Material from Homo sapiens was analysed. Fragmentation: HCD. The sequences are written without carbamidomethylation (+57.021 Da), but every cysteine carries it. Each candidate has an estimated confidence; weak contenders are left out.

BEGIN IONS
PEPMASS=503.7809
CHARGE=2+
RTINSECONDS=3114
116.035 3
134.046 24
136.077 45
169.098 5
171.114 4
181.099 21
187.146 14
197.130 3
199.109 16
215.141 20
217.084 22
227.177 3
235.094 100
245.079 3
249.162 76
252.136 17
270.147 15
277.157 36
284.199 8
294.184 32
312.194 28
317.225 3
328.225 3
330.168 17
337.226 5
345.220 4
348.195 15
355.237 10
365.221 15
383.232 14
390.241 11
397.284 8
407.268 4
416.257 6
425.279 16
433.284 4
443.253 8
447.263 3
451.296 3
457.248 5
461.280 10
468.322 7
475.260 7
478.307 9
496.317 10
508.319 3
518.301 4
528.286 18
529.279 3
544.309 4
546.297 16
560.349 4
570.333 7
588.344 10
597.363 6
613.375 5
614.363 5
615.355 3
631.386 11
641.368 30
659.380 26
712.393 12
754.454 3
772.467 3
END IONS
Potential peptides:
  YIAPTILTD 99%
Theoretical neutral mass: 1005.5383 Da; Precursor mass error: +8.9 ppm; From protein: Aldehyde dehydrogenase, dimeric NADP-preferring (ALDH3A1, P30838); Protein positions: 315-323; Organism: Homo sapiens; Measured neutral mass: 1005.547 Da
Fragment matches: 134.046: y1; 235.094: y2; 277.157: b2; 348.195: b3; 546.297: b5; 659.380: b6; 772.467: b7; 116.035: y1-H2O; 217.084: y2-H2O; 330.168: y3-H2O; 443.253: y4-H2O; 712.393: y7-H2O; 528.286: b5-H2O; 641.368: b6-H2O; 754.454: b7-H2O; 249.162: a2; 518.301: a5; 631.386: a6; 169.098: internal-AP; 171.114: internal-PT-CO; 181.099: internal-PT-H2O; 187.146: internal-TI-CO; 197.130: internal-TI-H2O; 199.109: internal-PT; 215.141: internal-TI; 227.177: internal-IL; 252.136: internal-APT-H2O; 270.147: internal-APT; 294.184: internal-PTI-H2O; 312.194: internal-PTI; 328.225: internal-TIL; 383.232: internal-IAPT; 425.279: internal-PTIL; 136.077: immonium Y